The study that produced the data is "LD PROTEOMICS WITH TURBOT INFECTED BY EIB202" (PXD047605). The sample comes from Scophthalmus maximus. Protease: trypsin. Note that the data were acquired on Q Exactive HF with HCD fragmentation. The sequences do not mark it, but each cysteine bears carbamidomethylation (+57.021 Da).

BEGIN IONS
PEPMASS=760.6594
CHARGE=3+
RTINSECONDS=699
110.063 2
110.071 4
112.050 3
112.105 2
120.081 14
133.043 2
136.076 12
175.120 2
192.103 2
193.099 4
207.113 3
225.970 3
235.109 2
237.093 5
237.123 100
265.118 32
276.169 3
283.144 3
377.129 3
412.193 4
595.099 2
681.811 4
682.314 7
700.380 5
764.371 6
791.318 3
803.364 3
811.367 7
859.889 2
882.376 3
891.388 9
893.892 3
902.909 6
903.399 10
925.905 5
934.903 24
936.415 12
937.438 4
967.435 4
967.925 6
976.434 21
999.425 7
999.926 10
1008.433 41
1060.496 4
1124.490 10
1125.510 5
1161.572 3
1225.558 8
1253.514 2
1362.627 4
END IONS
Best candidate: TYFSCTSAHTSTGDGNAM[Oxidation]VTR
Reliability: 0.99
PTMs: oxidation on M18 | Theoretical neutral mass: 2278.9583 Da | Precursor mass error: -0.8 ppm | Explained intensity: 81% | Cleavages seen: 11 of 20 | Measured neutral mass: 2278.956 Da
Ions assigned: 175.120 y1; 276.169 y2; 764.371 y7; 936.415 y9; 1124.490 y11; 1225.558 y12; 1362.627 y13; 681.811 y13++; 811.367 y16++; 891.388 y17++; 934.903 y18++; 1008.433 y19++; 265.118 b2; 412.193 b3; 700.380 y7-CH4SO; 882.376 y17-H2O++; 925.905 y18-H2O++; 976.434 y19-CH4SO++; 999.425 y19-H2O++; 999.926 y19-NH3++; 237.123 a2; 207.113 internal-FS-CO; 235.109 internal-FS; 110.071 imm H; 120.081 imm F; 133.043 imm C(cam); 136.076 imm Y; 682.314 y13++ isotope